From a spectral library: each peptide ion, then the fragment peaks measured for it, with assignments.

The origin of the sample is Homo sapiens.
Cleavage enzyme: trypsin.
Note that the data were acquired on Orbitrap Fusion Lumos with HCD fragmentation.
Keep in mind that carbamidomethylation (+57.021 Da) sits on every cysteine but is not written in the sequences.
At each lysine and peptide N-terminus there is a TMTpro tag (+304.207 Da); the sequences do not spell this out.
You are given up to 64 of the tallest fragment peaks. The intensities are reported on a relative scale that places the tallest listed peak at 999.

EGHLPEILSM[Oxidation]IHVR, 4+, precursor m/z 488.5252
• 110.0715 = 559 immonium H
• 120.0810 = 87
• 175.1189 = 212 y1
• 178.4031 = 119
• 178.4096 = 999
• 199.1077 = 336
• 215.1390 = 77
• 227.1025 = 684
• 274.1873 = 181 y2
• 300.6751 = 936
• 305.2144 = 157 intact tag
• 313.7027 = 68
• 314.6726 = 619 b3²⁺
• 339.2026 = 96
• 340.1866 = 319 int. LPE
• 357.2172 = 82
• 371.2145 = 86 b4²⁺
• 376.2517 = 94
• 404.2253 = 72 y10³⁺
• 404.2827 = 114
• 411.2462 = 270 y3
• 418.2557 = 57
• 418.2991 = 168
• 419.2582 = 68
• 434.2572 = 162 b1
• 450.3175 = 57
• 451.3203 = 483
• 452.2831 = 330
• 469.3099 = 76
• 484.2621 = 196 b6²⁺
• 491.2787 = 717 b2
• 503.3517 = 68
• 517.3670 = 169
• 521.3044 = 116
• 524.3298 = 134 y4
• 526.8067 = 67
• 532.3419 = 128
• 541.3065 = 83
• 564.4047 = 317
• 565.3671 = 85
• 600.3426 = 205 a3
• 607.3679 = 71 y5-CH4SO
• 612.3140 = 346
• 626.3980 = 560
• 628.3375 = 611 b3
• 645.4261 = 118
• 671.3656 = 58 y5
• 683.3866 = 65
• 694.3986 = 362 y6-CH4SO
• 702.4481 = 63
• 711.3818 = 113
• 737.4298 = 69
• 741.4216 = 145 b4
• 758.3975 = 234 y6
• 771.4674 = 136
• 789.4780 = 125
• 807.4827 = 263 y7-CH4SO
• 871.4803 = 176 y7
• 920.5658 = 223 y8-CH4SO
• 984.5634 = 78 y8
• 1049.6060 = 77 y9-CH4SO
• 1113.6062 = 78 y9
• 1822.3075 = 70
• 1886.7333 = 74
Certainty: confident

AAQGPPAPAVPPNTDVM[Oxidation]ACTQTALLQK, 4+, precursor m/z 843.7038
• 141.1022 = 115 int. PA-CO
• 169.0970 = 223 int. PA
• 178.4081 = 901
• 212.1027 = 56 int. PN
• 230.1132 = 48 int. TQ
• 230.1699 = 65
• 240.1703 = 94
• 266.1498 = 112 int. PPA
• 268.1654 = 159 int. PAV
• 288.1769 = 69
• 305.2142 = 66 intact tag
• 313.1504 = 59 int. PNT
• 316.6883 = 215
• 323.1715 = 60 int. GPPA
• 365.2145 = 399
• 376.2518 = 77 b1
• 413.7409 = 207
• 418.2983 = 55
• 434.2398 = 81 int. PPAPA
• 447.2888 = 138 b2
• 449.2595 = 218
• 451.3202 = 560 y1
• 497.7857 = 121
• 505.3134 = 47
• 507.2248 = 49
• 525.2302 = 140 int. PPNTD
• 533.3066 = 108 int. PPAPAV
• 561.3685 = 51 y2-H2O
• 562.3521 = 170 y2-NH3
• 575.3473 = 363 b3
• 579.3786 = 670 y2
• 624.2988 = 129 int. PPNTDV
• 632.3688 = 999 b4
• 657.7759 = 214
• 658.2769 = 218
• 666.7814 = 110
• 692.4626 = 462 y3
• 693.2949 = 72
• 729.4211 = 63 b5
• 771.3334 = 89
• 805.5471 = 222 y4
• 811.9972 = 297
• 869.5163 = 131 a7
• 876.5835 = 120 y5
• 897.5110 = 790 b7
• 977.6313 = 99 y6
• 1002.4012 = 86
• 1065.6003 = 255 b9
• 1072.5693 = 100 y17-CH4SO²⁺
• 1073.0712 = 280
• 1096.5638 = 61
• 1103.4486 = 58
• 1104.4513 = 60
• 1104.5687 = 175 y17²⁺
• 1105.0701 = 428 y17²⁺ 13C
• 1136.6740 = 58 a10
• 1164.6681 = 455 b10
• 1269.6731 = 53
• 1404.5925 = 58
• 1525.8278 = 93
• 1526.8284 = 123
• 1529.8397 = 62
• 1530.8403 = 84
• 1531.8436 = 106
Certainty: confident